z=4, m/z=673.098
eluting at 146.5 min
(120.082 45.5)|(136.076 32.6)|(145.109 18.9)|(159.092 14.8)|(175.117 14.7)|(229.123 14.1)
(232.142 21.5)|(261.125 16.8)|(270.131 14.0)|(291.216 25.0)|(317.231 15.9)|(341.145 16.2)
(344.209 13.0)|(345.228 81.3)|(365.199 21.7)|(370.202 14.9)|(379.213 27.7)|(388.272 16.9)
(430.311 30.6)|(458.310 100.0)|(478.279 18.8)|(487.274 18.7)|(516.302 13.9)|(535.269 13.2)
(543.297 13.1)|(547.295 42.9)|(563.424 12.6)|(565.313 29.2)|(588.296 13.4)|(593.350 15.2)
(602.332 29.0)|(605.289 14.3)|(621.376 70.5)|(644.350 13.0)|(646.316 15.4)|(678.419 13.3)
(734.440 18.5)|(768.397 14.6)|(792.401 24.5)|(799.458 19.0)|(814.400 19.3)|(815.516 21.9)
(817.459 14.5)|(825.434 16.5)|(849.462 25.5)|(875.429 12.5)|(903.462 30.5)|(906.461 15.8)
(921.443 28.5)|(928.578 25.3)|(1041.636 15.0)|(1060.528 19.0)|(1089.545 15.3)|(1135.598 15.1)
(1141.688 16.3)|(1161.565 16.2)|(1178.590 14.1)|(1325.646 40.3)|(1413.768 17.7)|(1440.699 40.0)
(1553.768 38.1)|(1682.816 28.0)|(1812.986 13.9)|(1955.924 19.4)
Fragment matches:
* 175.117 = y1 +R
* 379.213 = y3 +GF
* 792.401 = y7
* 921.443 = y8 +E
* 1178.590 = y10 +TR
* 1325.646 = y11 +F
* 1440.699 = y12 +D
* 1553.768 = y13 +L
* 1682.816 = y14 +E
* 1955.924 = y17 +DGT
* 232.142 = b1 +[iTRAQ4plex]-S
* 345.228 = b2 +L
* 458.310 = b3 +I
* 621.376 = b4 +Y
* 1060.528 = y9-NH3
* 1161.565 = y10-NH3
* 768.397 = y13-H2O 2+
* 317.231 = a2
* 430.311 = a3
* 120.082 = imm. F
* 136.076 = imm. Y
* 145.109 = whole tag
Interpretation: [iTRAQ4plex]-SLIYLDGTELDFTREGLNEGFR - very strong
Mods: an iTRAQ 4-plex tag on the N-terminus
Formula: C117[13C]3H185N30[15N]O39
Cleavages seen: 14 of 21
From protein: Iron-binding protein IscA (iscA, A0A179BIY2)
Location: 68-89
Precursor neutral mass: 2688.363 Da
Stretches of unproven order: D6-T8, T13-R14, G16-E19, G20-F21

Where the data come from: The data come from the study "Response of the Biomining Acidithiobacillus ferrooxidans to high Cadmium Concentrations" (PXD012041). Taxonomy: Acidithiobacillus ferrooxidans ATCC 53993. The sample: strain: ATCC 53993; material: cells; itraq mix: control (114), adapted to 100 mM CdSO4 (115), 60 min shock in 75 mM CdSO4 (116). Digestion: trypsin. Acquisition was done on TripleTOF 5600.